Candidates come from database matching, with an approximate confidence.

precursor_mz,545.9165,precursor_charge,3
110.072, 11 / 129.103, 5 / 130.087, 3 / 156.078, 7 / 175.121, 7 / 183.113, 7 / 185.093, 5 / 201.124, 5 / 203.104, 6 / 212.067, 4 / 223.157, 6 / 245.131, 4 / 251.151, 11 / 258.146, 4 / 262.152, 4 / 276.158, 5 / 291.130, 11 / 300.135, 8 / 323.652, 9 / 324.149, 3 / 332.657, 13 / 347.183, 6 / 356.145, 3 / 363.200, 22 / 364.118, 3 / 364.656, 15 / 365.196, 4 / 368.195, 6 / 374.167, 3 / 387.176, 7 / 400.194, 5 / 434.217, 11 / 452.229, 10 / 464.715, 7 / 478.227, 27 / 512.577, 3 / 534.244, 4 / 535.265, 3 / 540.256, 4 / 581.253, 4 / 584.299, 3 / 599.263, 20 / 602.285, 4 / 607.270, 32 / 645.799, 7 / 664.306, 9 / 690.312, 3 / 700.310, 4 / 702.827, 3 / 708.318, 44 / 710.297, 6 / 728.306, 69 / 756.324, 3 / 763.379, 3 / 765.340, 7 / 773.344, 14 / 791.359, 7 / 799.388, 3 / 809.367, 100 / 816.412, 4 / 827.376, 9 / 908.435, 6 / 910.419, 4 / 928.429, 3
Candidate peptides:
1) HLNSM(ox)EVTTEDTSR	firm
Mods: oxidation on M5 | Intensity explained: 79% | Cleavages seen: 12 of 13 | Protein: Uncharacterized protein C11orf24 (C11orf24, Q96F05) | Position in protein: 73-86 | Species: Homo sapiens | Measured neutral mass: 1634.728 Da
Fragment annotation: 809.367 is y7, 728.306 is b6, 708.318 is y6, 607.270 is y5, 478.227 is y4, 363.200 is y3, 599.263 is b5, 364.656 is b6^2, 434.217 is b4-H2O, 291.130 is b5-H2O^2, 251.151 is b2, 110.072 is imm. H, 452.229 is b4, 827.376 is b7, 664.306 is b6-CH4SO, 300.135 is b5^2, 791.359 is y7-H2O, 464.715 is b8^2, 183.113 is int. VT-H2O, 175.121 is y1, 203.104 is int. TT, 223.157 is a2, 347.183 is b3-H2O, 710.297 is b6-H2O, 908.435 is y8, 185.093 is int. TT-H2O, 201.124 is int. VT, 262.152 is y2, 581.253 is b5-H2O, 700.310 is a6, 365.196 is b3, 910.419 is b8-H2O, 356.145 is b6-NH3^2, 690.312 is y6-H2O, 535.265 is b5-CH4SO, 928.429 is b8, 763.379 is b7-CH4SO, 364.118 is int. SM(ox)E

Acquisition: Organism: Homo sapiens. The experiment used HCD for fragmentation.